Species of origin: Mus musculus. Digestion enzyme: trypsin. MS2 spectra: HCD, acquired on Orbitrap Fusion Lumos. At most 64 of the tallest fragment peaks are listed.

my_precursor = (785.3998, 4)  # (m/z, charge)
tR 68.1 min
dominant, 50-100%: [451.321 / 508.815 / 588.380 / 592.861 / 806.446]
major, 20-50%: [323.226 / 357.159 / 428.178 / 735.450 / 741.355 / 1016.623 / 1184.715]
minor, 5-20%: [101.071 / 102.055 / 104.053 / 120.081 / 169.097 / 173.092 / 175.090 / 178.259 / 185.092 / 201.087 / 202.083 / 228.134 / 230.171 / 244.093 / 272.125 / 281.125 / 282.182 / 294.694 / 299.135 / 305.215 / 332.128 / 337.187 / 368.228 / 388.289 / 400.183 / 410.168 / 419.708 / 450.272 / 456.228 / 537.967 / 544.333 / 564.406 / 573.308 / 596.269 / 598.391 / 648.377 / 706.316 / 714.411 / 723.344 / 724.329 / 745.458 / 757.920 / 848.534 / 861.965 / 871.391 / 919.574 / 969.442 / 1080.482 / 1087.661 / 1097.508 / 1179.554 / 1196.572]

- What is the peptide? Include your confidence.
  EAALNNQPMQVMAEPSNEPAPALFHK[+304.2071]
How sure: very high

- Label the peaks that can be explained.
  451.321 (y(1)), 592.861 (y(8)^2), 588.380 (y(2)), 806.446 (y(12)^2), 508.815 (y(6)^2), 1016.623 (y(6)), 357.159 (internal QPM), 735.450 (y(3)), 1184.715 (y(8)), 428.178 (internal EPSN), 741.355 (b(7)), 724.329 (b(7)-17), 201.087 (b(2)), 456.228 (internal PMQV), 305.215 (intact tag), 299.135 (internal PSN), 723.344 (b(7)-18), 648.377 (y(9)-18^2), 848.534 (y(4)), 272.125 (b(3)), 1097.508 (b(10)), 169.097 (internal PA), 596.269 (b(6)-17), 294.694 (y(2)^2), 757.920 (y(11)^2), 104.053 (M immonium), 544.333 (y(7)^2), 185.092 (internal PS), 337.187 (internal PAPA), 282.182 (internal PAL), 202.083 (internal SN), 1196.572 (b(11)), 368.228 (y(3)^2), 228.134 (internal LN), 120.081 (F immonium), 101.071 (Q immonium), 332.128 (internal MAE), 537.967 (y(12)^3), 1087.661 (y(7)), 102.055 (a(1)), 919.574 (y(5)), 244.093 (internal NE), 281.125 (internal PSN-18), 450.272 (internal PAPAL), 969.442 (b(9)), 861.965 (y(13)-18^2), 1080.482 (b(10)-17), 1179.554 (b(11)-17), 173.092 (a(2))

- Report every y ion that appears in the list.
  y1, y2, y3, y4, y5, y6, y7, y8, y11 and y12.

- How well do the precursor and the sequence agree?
  The calculated m/z comes out at 785.3972, for an error of +3.3 ppm.

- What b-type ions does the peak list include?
  b2, b3, b7, b9, b10 and b11.

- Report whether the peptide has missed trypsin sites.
  No missed cleavages.